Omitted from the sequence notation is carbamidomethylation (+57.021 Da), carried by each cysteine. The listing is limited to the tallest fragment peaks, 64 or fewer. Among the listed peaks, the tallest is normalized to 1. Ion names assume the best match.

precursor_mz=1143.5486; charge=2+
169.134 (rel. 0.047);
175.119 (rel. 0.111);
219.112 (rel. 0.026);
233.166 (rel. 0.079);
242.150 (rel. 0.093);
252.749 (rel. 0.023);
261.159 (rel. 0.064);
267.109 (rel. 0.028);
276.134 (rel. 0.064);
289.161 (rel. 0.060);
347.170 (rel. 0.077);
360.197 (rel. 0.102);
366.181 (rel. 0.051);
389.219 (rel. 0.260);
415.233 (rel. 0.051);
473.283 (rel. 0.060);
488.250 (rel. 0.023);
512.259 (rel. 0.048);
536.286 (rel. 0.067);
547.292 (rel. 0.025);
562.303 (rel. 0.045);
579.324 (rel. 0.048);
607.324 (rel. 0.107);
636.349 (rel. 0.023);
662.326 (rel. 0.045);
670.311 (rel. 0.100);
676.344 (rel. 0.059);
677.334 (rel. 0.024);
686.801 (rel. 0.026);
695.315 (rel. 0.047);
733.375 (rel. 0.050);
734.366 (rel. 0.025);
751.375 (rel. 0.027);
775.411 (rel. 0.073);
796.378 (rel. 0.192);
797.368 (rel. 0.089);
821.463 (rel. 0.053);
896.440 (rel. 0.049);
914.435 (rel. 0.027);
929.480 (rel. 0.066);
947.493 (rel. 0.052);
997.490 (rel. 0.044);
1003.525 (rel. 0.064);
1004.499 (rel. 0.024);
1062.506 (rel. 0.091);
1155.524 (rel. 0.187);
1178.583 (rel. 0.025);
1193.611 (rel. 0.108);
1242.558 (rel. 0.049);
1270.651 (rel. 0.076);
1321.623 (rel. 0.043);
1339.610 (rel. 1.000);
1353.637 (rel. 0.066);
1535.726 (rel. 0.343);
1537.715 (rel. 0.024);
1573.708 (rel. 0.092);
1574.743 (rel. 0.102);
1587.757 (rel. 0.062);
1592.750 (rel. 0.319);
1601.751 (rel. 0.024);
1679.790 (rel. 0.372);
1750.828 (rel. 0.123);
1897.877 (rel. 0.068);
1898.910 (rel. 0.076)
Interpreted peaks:
175.119 y1
289.161 y2
360.197 y3
473.283 y4
636.349 y5
796.378 y6
1155.524 y9
1242.558 y10
1339.610 y11
670.311 y11²⁺
1535.726 y13
1592.750 y14
1679.790 y15
1750.828 y16
1897.877 y17
261.159 b2
389.219 b3
536.286 b4
607.324 b5
751.375 b7
947.493 b9
1574.743 y14-H2O
676.344 b6-H2O
677.334 b6-NH3
733.375 b7-H2O
929.480 b9-H2O
233.166 a2
219.112 internal-FA
242.150 internal-LQ
276.134 internal-QF
347.170 internal-QFA
Ranked matches:
- FLQFASGPVPSPFDCYLANR, probability 90%
Intensity explained: 72%
Cleavages seen: 15 of 19
Source protein: cystathionine gamma-lyase (NEMVEDRAFT_v1g184363, A7S143)
Protein's organism: Nematostella vectensis
Precursor neutral mass: 2285.083 Da

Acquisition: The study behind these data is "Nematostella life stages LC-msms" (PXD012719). Species: Nematostella vectensis. Digestion: trypsin. Fragmentation was carried out by HCD, with Q Exactive as the instrument.